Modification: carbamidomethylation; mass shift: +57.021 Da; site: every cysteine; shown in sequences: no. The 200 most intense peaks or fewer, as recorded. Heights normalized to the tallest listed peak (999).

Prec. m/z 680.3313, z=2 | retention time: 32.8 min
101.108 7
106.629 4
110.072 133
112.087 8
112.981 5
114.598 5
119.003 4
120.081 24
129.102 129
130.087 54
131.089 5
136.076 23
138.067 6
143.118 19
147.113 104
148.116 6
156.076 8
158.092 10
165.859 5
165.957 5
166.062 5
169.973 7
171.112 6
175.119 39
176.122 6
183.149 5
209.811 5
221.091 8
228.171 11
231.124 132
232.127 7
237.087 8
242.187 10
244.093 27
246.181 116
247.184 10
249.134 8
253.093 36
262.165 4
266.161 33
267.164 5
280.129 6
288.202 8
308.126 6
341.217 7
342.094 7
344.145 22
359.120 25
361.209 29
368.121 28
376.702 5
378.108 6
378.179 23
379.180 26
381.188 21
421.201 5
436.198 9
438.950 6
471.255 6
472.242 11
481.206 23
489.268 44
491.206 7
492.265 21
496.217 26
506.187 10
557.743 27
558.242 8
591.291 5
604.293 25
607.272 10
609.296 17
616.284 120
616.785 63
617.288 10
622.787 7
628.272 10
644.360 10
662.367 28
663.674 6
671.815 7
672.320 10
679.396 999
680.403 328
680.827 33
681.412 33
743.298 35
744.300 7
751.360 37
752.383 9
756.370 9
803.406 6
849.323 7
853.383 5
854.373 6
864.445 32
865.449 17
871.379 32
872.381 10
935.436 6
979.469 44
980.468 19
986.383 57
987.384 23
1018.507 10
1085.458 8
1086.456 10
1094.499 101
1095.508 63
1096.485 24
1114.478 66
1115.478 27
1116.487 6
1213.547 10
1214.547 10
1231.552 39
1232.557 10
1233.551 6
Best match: KHDDLFDQDVK [99%]
Mods: none
Chemical formula: C59H90N16O21
Precursor mass error: +1.0 ppm
Share of listed intensity explained: 46%
Cleavages seen: 10 of 10
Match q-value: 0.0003
Order not fixed by the main ion series: none
Peak identities:
101.108 a1
110.072 imm(H)
120.081 imm(F)
129.102 y1-H2O
130.087 y1-NH3
131.089 y1-NH3 isotope
147.113 y1
148.116 y1 isotope
228.171 y2-H2O
244.093 internal-DQ
246.181 y2
247.184 y2 isotope
249.134 b2-NH3
253.093 internal-HD
266.161 b2
267.164 b2 isotope
344.145 internal-DDL
359.120 internal-DQD
361.209 y3
368.121 internal-HDD
381.188 b3
436.198 b7++
471.255 y4-H2O
472.242 y4-NH3
481.206 internal-HDDL
489.268 y4
496.217 b4
506.187 internal-FDQD
557.743 b9++
558.242 b9++ isotope
591.291 b5-H2O
604.293 y5
607.272 b10++
609.296 b5
616.284 y10++
616.785 y10++ isotope
617.288 y10++ 2nd isotope
671.815 parent-NH3++
672.320 parent-NH3++ isotope
751.360 y6
756.370 b6
853.383 b7-H2O
854.373 b7-NH3
864.445 y7
865.449 y7 isotope
979.469 y8
980.468 y8 isotope
1094.499 y9
1095.508 y9 isotope
1096.485 b9-H2O
1114.478 b9
1115.478 b9 isotope
1116.487 b9 2nd isotope
1213.547 b10
1214.547 y10-NH3
1231.552 y10
1232.557 y10 isotope
1233.551 y10 2nd isotope

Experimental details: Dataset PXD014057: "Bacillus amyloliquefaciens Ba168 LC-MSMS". Organism: Bacillus amyloliquefaciens. The sample: strain: Ba168 (CGMCC 6462); material: culture supernatant proteins; medium: inorganic nitrogen medium (glucose, ammonium sulfate); time: 72 h; extract: ammonium sulfate precipitate, tryptic digest. Digestion protease: trypsin. Instrument | Q Exactive.